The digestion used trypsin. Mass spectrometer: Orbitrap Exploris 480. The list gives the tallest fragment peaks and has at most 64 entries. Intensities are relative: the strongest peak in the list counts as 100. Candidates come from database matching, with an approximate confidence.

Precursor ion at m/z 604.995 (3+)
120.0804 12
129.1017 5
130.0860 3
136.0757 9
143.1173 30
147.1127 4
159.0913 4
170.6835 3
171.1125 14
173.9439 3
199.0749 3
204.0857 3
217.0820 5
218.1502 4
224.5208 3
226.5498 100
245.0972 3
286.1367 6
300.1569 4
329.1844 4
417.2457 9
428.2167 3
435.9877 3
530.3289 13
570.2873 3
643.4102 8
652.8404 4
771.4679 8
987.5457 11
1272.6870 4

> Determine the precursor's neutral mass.
(m/z − 1.00728) × 3 = 1811.963 Da.

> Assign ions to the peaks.
- a2, 143.1173
- b2, 171.1125
- y5, 530.3289
- y9, 987.5457
- y4, 417.2457
- y6, 643.4102
- y7, 771.4679
- y1-18, 129.1017
- int(SE), 217.0820
- y12, 1272.6870
- b3, 300.1569
- y3-17, 329.1844
- y2, 218.1502
- y1, 147.1127
- y1-17, 130.0860

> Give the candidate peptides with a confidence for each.
GIEAAVDAVSEQLLAQAK, probability 0.99

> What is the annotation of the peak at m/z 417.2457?
m/z 417.2457 represents y4, namely the last 4 residues (AQAK), charge 1+.